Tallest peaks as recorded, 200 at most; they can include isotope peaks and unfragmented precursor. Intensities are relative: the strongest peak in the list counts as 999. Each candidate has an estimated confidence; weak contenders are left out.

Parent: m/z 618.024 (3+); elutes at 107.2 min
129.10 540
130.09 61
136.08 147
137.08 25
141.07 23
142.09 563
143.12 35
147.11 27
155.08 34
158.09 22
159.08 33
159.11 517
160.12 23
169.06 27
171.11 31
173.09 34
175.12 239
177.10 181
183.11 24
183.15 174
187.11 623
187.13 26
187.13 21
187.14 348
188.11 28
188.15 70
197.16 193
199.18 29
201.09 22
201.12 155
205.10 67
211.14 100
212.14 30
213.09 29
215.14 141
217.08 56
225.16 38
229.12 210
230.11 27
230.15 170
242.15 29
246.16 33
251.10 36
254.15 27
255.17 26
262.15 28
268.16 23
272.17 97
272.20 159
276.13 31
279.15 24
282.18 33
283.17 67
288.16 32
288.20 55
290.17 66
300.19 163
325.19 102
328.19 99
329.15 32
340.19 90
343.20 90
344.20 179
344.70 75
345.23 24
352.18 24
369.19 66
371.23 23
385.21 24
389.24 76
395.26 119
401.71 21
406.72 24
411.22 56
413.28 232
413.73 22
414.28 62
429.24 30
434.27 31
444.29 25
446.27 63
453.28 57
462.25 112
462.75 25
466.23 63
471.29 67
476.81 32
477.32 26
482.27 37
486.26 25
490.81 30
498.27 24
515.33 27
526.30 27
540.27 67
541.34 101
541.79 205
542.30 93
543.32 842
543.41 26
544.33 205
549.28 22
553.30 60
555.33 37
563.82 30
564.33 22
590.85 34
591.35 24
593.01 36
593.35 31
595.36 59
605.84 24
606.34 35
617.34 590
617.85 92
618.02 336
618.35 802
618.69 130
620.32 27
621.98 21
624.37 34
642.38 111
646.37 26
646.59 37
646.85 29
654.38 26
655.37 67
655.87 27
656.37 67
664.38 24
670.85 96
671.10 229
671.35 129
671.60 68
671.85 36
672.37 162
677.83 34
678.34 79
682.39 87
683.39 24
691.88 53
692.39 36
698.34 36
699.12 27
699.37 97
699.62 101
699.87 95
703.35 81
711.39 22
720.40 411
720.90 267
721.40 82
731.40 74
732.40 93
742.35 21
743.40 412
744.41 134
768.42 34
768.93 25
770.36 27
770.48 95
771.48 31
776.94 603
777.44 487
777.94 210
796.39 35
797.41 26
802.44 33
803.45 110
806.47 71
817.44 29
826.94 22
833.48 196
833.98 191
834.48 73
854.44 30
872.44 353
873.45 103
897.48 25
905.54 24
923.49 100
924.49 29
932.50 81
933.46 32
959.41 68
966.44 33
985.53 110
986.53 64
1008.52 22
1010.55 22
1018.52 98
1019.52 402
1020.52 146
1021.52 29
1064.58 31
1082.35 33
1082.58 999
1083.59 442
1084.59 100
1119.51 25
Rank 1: K[Carboxymethyl]LIGATKPLEAEPGTIR - 75%
Measured neutral mass: 1851.050 Da
Ion assignments:
141.07: GT-H2O internal
142.09: b2-NH3++
143.12: IG-CO internal
155.08: PG internal
158.09: y1-NH3
159.08: GT internal
159.11: a1
160.12: a1 isotope
171.11: IG internal
173.09: AT internal
175.12: y1
183.15: PL-CO internal
187.14: TI-CO internal
188.15: TI-CO internal isotope
201.09: EA internal
211.14: PL internal
212.14: TK-H2O internal
215.14: TI internal
230.11: GAT internal
230.15: TK internal
242.15: IGA internal
272.17: y5++
272.20: a2
282.18: b2-H2O
283.17: b2-NH3
288.20: y2
300.19: b2
343.20: IGAT internal
395.26: b3-H2O
411.22: PLEA internal
413.28: b3
414.28: b3 isotope
434.27: b8++
446.27: y4
490.81: b9++
526.30: y5-NH3
540.27: PLEAE internal
541.34: b5
541.79: y10++
542.30: y10++ isotope
543.32: y5
544.33: y5 isotope
555.33: b10++
590.85: b11++
591.35: b11++ isotope
605.84: y11++
606.34: y11++ isotope
618.02: prec+++
624.37: b6-H2O
642.38: b6
646.37: b12-H2O++
655.37: b12++
655.87: b12++ isotope
656.37: y12++
672.37: y6
691.88: y13++
692.39: y13++ isotope
711.39: y14-H2O++
720.40: y14++
720.90: y14++ isotope
721.40: y14++ 2nd isotope
732.40: b14++
743.40: y7
744.41: y7 isotope
768.42: y15-NH3++
770.48: b7
771.48: b7 isotope
776.94: y15++
777.44: y15++ isotope
777.94: y15++ 2nd isotope
833.48: y16++
833.98: y16++ isotope
834.48: y16++ 2nd isotope
854.44: y8-H2O
872.44: y8
873.45: y8 isotope
985.53: y9
986.53: y9 isotope
1064.58: y10-H2O
1082.58: y10
1083.59: y10 isotope
1084.59: y10 2nd isotope

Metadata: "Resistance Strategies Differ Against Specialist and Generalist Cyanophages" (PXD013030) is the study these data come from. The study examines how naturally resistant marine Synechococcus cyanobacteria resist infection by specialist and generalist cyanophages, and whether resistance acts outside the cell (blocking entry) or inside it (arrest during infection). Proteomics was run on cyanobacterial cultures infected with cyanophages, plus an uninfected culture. Conditions of this sample: organism: Synechococcus; treatment: cyanophage infection. Protease for the digest: trypsin. Data were collected with HCD fragmentation on Q Exactive.